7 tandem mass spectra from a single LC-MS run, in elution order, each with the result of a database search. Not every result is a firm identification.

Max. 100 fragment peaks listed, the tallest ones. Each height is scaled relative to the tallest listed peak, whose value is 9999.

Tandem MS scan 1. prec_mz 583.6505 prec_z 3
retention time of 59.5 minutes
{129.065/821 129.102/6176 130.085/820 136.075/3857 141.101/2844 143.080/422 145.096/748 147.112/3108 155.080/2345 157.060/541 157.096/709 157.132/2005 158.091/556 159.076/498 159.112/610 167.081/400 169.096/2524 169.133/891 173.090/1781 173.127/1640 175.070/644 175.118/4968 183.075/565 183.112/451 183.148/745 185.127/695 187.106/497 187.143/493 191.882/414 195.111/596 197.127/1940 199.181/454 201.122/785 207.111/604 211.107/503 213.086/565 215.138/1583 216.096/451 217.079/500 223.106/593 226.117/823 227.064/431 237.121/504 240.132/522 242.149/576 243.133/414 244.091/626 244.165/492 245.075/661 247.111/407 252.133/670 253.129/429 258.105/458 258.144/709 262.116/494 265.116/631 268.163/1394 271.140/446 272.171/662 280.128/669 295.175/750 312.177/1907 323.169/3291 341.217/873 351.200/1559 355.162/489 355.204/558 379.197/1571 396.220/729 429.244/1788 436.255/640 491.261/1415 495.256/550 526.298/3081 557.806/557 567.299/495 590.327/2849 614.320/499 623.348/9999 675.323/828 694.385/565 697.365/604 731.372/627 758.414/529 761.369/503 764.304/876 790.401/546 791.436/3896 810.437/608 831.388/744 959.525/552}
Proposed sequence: EAPVAPAPGPAPAPPPGQK
P(correct): 0.90
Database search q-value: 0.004; Stretches of unproven order: A2-G9, P10-A11, P16-Q18
Peak labels:
mz,ion
129.102,y1-18
130.085,y1-17
147.112,y1
173.090,a2
183.075,b2-18
226.117,int APG
240.132,int APA
252.133,int PGP
258.144,y2-17
268.163,int APV
280.128,b3-18
312.177,y6(2+)
323.169,int PAPG
379.197,b4-18
396.220,y8(2+)
429.244,y4
436.255,int PVAPA
491.261,int PAPGPA
526.298,y5
623.348,y6
694.385,y7
790.401,b9
791.436,y8
810.437,y18(2+)
959.525,y10

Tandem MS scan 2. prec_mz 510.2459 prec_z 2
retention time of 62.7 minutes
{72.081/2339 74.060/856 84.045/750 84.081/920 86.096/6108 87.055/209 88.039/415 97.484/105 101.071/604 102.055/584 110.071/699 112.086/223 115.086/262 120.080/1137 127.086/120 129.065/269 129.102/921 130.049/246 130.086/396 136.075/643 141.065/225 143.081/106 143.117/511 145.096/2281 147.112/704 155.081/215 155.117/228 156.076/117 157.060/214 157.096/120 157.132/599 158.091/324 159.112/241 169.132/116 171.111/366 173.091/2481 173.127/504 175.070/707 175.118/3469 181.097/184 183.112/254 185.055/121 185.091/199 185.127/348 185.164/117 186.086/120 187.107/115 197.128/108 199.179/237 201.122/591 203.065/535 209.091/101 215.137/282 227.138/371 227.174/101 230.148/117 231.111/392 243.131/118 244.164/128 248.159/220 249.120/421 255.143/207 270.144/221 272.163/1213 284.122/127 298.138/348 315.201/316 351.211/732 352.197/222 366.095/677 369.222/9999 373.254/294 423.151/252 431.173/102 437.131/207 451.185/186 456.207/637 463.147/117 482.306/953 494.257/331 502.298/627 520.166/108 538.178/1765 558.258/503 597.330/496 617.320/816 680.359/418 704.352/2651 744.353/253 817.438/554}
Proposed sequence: TAVC[Trioxidation]DIPPR
P(correct): 0.90
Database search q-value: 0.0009; Stretches of unproven order: T1-A2, V3-C4
Peak labels:
mz,ion
72.081,V immonium
74.060,a1
86.096,L/I immonium
88.039,D immonium
112.086,R-17 immonium
143.117,int AV-28
145.096,a2
155.081,b2-18
158.091,y1-17
171.111,int AV
173.091,b2
175.118,y1
244.164,a3
255.143,y2-17
351.211,y3-18
352.197,y3-17
366.095,int VC[Trioxidation]D
369.222,y3
423.151,b4
437.131,int AVC[Trioxidation]D
482.306,y4
520.166,b5-18
538.178,b5
597.330,y5

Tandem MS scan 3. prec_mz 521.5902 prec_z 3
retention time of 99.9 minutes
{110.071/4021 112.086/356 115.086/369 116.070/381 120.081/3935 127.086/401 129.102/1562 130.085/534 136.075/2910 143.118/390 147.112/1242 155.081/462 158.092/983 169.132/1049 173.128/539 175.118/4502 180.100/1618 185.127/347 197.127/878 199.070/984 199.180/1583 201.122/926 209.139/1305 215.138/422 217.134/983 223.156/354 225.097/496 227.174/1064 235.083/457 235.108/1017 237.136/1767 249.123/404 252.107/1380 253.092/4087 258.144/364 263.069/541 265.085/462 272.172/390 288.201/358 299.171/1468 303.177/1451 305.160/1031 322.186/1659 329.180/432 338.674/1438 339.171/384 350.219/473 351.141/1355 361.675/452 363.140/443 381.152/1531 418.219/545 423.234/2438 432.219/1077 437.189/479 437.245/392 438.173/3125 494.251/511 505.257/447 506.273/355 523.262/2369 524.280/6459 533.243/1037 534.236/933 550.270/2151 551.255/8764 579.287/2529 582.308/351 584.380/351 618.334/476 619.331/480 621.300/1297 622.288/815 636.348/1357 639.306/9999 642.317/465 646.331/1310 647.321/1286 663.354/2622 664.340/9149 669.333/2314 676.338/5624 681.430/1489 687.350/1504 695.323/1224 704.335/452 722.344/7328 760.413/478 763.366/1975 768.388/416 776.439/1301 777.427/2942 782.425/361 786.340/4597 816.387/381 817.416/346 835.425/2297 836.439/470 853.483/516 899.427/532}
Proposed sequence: N[Deamidated]HQGLLLM[Oxidation]DTTFR
P(correct): 0.70
Competing matches: NHQ[Deamidated]GLLLM[Oxidation]DTTFR (confidence 0.30)
Peak labels, taking the likeliest candidate:
mz,ion
110.071,H immonium
112.086,R-17 immonium
120.081,F immonium
158.092,y1-17
175.118,y1
199.180,int LL-28
225.097,a2
227.174,int LL
235.083,b2-18
249.123,int TF
253.092,b2
263.069,int M[Oxidation]D
299.171,int QGL
305.160,y2-17
322.186,y2
363.140,b3-18
381.152,b3
423.234,y3
438.173,b4
506.273,y4-18
523.262,a5
524.280,y4
533.243,b5-18
534.236,b5-17
551.255,b5
621.300,b11(2+)
622.288,y5-17
636.348,a6
639.306,y5
646.331,b6-18
647.321,b6-17
664.340,b6
722.344,y6-64
777.427,b7
786.340,y6
835.425,y7-64
899.427,y7

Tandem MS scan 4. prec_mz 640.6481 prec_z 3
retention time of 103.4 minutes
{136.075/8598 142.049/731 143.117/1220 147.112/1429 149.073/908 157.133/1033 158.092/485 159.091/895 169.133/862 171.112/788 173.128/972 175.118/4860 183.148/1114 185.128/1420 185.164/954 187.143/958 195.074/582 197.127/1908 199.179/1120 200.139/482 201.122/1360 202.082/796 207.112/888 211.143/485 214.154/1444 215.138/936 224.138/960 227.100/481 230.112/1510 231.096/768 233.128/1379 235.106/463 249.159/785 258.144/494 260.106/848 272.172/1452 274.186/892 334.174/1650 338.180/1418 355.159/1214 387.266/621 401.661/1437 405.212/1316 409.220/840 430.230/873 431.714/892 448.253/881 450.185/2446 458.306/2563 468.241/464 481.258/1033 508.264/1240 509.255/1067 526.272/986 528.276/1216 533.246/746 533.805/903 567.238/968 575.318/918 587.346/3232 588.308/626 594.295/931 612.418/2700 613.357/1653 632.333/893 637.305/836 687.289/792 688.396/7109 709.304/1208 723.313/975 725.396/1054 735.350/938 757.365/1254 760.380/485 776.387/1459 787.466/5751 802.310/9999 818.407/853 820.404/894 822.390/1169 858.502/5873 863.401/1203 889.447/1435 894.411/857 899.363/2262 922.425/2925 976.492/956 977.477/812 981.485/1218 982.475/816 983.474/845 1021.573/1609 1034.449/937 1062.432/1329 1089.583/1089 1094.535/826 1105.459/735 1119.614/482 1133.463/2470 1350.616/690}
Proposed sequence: RPSAN[Deamidated]C[Carbamidomethyl]DPYAVTEAIVR
P(correct): 0.90
Stretches of unproven order: R1-C6
Peak labels:
mz,ion
136.075,Y immonium
143.117,int AV-28
157.133,int AI-28
158.092,y1-17
171.112,int AV
173.128,int VT-28
175.118,y1
185.128,int AI
201.122,int VT
207.112,int YA-28
231.096,int TE
235.106,int YA
274.186,y2
334.174,int YAV
387.266,y3
401.661,b7(2+)
450.185,b8(2+)
458.306,y4
567.238,b10(2+)
587.346,y5
687.289,b6
688.396,y6
787.466,y7
802.310,b7
858.502,y8
899.363,b8
1021.573,y9
1062.432,b9
1133.463,b10

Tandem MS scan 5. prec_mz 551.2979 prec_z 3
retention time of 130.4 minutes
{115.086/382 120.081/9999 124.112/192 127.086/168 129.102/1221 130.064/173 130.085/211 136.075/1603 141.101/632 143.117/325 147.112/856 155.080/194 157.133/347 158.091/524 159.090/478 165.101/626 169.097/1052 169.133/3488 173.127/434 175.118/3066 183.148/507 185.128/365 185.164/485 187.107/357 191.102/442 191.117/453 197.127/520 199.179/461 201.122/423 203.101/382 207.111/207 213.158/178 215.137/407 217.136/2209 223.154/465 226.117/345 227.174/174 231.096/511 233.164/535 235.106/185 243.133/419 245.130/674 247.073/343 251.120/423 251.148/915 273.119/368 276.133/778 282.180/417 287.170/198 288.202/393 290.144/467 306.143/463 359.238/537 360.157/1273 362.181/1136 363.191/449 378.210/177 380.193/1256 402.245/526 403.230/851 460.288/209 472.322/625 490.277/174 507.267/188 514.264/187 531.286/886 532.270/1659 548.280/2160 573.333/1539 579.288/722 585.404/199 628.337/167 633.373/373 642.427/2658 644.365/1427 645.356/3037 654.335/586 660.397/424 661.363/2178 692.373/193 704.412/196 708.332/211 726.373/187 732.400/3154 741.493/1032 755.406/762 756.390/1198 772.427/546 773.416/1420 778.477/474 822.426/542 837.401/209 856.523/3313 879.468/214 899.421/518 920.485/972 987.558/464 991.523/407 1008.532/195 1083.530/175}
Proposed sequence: HLEPALAFQLELN[Deamidated]R
P(correct): 0.99
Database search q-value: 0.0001; Stretches of unproven order: H1-L2, P4-A5
Peak labels:
mz,ion
120.081,F immonium
141.101,int PA-28
157.133,int AL-28
158.091,y1-17
169.097,int PA
175.118,y1
185.128,int AL
215.137,int LE-28
223.154,a2
243.133,int LE
251.148,b2
273.119,y2-17
276.133,int FQ
282.180,int PAL
290.144,y2
362.181,b3-18
378.210,y6-18(2+)
380.193,b3
403.230,y3
514.264,y4-18
532.270,y4
548.280,b5
628.337,y5-17
633.373,a6
645.356,y5
661.363,b6
692.373,y12-18(2+)
732.400,b7
755.406,y6-18
756.390,y6-17
773.416,y6
879.468,b8
920.485,y7
991.523,y8

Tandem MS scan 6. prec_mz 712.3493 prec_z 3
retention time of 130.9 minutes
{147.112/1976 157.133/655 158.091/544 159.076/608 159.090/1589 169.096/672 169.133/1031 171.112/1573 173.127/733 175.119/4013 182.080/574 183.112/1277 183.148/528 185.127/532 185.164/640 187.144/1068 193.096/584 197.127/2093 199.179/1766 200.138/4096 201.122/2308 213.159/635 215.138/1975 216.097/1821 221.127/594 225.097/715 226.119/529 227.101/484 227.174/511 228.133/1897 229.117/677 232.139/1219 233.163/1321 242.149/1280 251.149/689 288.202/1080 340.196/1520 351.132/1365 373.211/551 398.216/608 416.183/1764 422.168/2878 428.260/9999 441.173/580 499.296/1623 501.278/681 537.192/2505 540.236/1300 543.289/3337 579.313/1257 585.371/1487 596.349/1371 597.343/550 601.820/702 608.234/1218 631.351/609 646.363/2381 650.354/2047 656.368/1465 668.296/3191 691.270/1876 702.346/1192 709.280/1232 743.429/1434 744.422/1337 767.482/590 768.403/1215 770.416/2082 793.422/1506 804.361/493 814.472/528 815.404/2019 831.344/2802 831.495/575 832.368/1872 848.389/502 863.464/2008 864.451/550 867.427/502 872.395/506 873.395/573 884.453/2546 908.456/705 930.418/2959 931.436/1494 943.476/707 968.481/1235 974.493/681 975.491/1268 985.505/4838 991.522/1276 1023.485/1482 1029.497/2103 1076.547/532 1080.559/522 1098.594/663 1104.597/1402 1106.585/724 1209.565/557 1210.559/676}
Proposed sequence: KAC[Trioxidation]ADATLSQITNNIDPVGR
P(correct): 0.70
Competing matches: none of these (confidence 0.30)
Peak labels:
mz,ion
158.091,y1-17
175.119,y1
183.112,b2-17
200.138,b2
232.139,y2
351.132,b3
422.168,b4
428.260,y4
537.192,b5
543.289,y5
608.234,b6
656.368,y6
691.270,b7-18
709.280,b7
770.416,y7
804.361,b8-18
867.427,y8-17
884.453,y8
968.481,y9-17
985.505,y9
1098.594,y10

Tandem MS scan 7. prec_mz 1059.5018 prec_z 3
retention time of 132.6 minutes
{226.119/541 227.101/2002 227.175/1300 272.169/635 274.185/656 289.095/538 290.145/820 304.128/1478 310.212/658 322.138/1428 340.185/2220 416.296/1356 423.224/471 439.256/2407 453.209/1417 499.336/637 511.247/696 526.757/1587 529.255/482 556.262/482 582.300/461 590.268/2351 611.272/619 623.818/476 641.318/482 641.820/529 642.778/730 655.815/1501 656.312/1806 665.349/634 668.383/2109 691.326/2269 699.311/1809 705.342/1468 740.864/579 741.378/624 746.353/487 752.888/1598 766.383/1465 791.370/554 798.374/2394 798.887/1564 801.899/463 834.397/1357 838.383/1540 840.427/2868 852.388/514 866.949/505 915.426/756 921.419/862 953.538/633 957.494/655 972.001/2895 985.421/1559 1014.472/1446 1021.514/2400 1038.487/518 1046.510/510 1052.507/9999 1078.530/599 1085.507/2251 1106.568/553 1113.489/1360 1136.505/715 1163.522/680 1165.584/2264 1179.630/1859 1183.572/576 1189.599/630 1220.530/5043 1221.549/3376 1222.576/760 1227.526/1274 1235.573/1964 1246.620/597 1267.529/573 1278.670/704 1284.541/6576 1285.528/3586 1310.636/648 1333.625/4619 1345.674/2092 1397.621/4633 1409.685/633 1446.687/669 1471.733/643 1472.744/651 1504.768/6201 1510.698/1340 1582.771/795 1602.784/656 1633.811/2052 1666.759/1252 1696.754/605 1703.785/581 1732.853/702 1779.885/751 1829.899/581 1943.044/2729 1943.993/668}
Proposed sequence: LLEM[Dioxidation]NLMHAPQVADAILGNQM[Oxidation]FTHYDR
P(correct): 0.45
Competing matches: LLEMNLM[Dioxidation]HAPQVADAILGNQM[Oxidation]FTHYDR (confidence 0.40)
Peak labels, taking the likeliest candidate:
mz,ion
227.175,b2
290.145,y2
453.209,y3
511.247,int PQVAD
590.268,y4
642.778,y10(2+)
655.815,b11(2+)
656.312,b11(2+) 13C
691.326,y5
699.311,y11(2+)
705.342,b12(2+)
740.864,b13(2+)
791.370,y13(2+)
798.374,b14(2+)
838.383,y6
921.419,y7-64
985.421,y7
1014.472,b8
1046.510,y18(2+)
1085.507,b9
1113.489,y8
1163.522,y9-64
1227.526,y9
1267.529,y10-17
1284.541,y10
1310.636,b11
1333.625,y11-64
1397.621,y11
1409.685,b12
1510.698,y12
1696.754,y14
1779.885,b16

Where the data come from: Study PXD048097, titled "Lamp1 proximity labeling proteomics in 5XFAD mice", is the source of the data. The specimen is from Mus musculus. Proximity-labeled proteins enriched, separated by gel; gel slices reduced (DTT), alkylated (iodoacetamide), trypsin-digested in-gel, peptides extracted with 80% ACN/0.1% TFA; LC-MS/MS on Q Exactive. Sample conditions: treatment: proximity labeling with Lamp1 bait. Proteolysis was carried out with trypsin. Acquisition details: instrument Q Exactive, fragmentation HCD.